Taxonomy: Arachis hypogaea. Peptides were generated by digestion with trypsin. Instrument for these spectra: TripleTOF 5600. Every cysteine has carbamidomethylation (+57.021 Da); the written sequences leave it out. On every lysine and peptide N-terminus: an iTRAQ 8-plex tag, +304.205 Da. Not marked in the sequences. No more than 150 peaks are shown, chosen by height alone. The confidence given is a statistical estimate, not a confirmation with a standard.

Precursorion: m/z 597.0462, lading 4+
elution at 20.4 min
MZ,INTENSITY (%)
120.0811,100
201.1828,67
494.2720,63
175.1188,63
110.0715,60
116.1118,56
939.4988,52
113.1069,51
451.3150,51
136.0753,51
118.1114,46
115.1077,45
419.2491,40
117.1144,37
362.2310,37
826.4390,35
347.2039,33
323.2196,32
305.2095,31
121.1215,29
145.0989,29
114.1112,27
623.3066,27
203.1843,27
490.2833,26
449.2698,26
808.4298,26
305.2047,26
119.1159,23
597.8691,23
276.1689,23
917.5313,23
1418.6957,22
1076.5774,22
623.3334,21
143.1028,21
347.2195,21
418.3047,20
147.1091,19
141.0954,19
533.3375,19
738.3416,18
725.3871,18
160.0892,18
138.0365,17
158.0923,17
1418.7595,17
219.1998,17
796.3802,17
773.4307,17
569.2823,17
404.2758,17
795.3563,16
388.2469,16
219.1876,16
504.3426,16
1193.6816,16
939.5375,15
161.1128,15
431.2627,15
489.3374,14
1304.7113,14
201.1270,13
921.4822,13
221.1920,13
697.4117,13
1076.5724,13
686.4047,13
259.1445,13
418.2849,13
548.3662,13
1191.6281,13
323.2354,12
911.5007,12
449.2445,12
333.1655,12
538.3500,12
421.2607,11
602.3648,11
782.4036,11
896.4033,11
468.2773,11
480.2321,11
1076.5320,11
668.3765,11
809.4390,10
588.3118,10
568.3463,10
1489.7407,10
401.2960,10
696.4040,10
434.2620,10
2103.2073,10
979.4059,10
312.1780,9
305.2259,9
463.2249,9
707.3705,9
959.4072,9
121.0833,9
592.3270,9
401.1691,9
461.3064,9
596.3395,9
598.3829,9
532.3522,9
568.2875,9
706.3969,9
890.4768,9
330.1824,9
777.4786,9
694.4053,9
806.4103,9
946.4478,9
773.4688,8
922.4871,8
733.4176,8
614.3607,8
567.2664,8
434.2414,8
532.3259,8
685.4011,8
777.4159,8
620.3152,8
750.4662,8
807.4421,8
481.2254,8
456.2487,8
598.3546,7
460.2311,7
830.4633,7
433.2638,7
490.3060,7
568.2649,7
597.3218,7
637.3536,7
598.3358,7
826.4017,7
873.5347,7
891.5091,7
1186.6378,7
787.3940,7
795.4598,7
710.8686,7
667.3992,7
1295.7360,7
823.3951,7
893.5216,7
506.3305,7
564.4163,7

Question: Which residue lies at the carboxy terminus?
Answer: R, that is, arginine.

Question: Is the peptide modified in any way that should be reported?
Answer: Yes. Modification entry: deamidation on N14.

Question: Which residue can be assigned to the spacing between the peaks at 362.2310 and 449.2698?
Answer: Delta = 87.0388; match: serine (S) (residue mass 87.0320).

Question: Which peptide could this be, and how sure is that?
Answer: GSFETIHVQDATGN[Deamidated]EFATR
Est. probability: 99%

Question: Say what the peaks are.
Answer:
* 110.0715 = imm. H
* 113.1069 = tag reporter
* 114.1112 = tag reporter
* 115.1077 = tag reporter
* 116.1118 = tag reporter
* 117.1144 = tag reporter
* 118.1114 = tag reporter
* 119.1159 = tag reporter
* 121.1215 = tag reporter
* 158.0923 = y1-NH3
* 175.1188 = y1
* 259.1445 = y2-NH3
* 276.1689 = y2
* 305.2095 = tag ion
* 330.1824 = y3-NH3
* 347.2039 = y3
* 362.2310 = b1
* 431.2627 = b2-H2O
* 449.2698 = b2
* 494.2720 = y4
* 568.3463 = a3
* 588.3118 = b8^2
* 623.3066 = y5
* 707.3705 = b4-H2O
* 725.3871 = b4
* 738.3416 = y6
* 787.3940 = b12-NH3^2
* 795.3563 = y7
* 808.4298 = b5-H2O
* 809.4390 = b5-H2O iso1
* 826.4390 = b5
* 896.4033 = y8
* 921.4822 = b6-H2O
* 922.4871 = b6-H2O iso1
* 939.4988 = b6
* 946.4478 = b15^2
* 1076.5724 = b7
* 1418.6957 = b10
* 1489.7407 = b11

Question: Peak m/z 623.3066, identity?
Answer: The m/z 623.3066 peak is y5, meaning the last 5 residues (EFATR), charge 1+.

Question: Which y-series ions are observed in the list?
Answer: y1, y2, y3, y4, y5, y6, y7 and y8.

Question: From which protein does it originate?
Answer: 40S ribosomal protein S4 (Ahy_B09g098635, A0A444XRT3), residues 203 to 221 (other genes whose proteins hold it: 1).

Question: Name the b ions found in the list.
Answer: b1, b2, b4, b5, b6, b7, b8, b10, b11 and b15.